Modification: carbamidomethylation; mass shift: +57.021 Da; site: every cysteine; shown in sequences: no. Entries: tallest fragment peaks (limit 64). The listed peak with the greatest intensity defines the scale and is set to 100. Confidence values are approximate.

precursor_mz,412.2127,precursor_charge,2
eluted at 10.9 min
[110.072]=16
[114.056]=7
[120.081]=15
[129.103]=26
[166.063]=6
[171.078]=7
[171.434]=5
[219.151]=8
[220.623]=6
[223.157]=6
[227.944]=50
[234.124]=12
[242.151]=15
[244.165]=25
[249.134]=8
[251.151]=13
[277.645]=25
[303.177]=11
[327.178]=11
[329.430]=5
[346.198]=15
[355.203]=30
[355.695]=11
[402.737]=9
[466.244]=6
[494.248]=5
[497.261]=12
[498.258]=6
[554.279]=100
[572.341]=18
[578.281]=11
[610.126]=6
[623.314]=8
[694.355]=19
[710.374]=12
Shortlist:
#1 [+42.0106]-AGVGGHAGR - 99%
Modifications: acetylation on the N-terminus
Monoisotopic mass: 822.4096 Da
Mass error: +1.5 ppm
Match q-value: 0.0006
Peak labels: {"y6": 554.279, "y6++": 277.645, "imm(H)": 110.072, "a3": 242.151, "y8": 710.374, "y5": 497.261, "y3": 303.177, "y8++": 355.695, "y7++": 327.178, "y5++": 249.134, "b2": 171.078, "b1": 114.056, "y4++": 220.623}

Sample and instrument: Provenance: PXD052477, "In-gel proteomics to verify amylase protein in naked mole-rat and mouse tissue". The study's record names Mus musculus and Heterocephalus glaber. The sample: extract: in-gel tryptic digest. Proteolytic enzyme: trypsin. Spectra were acquired by HCD fragmentation; the instrument was Orbitrap Exploris 480.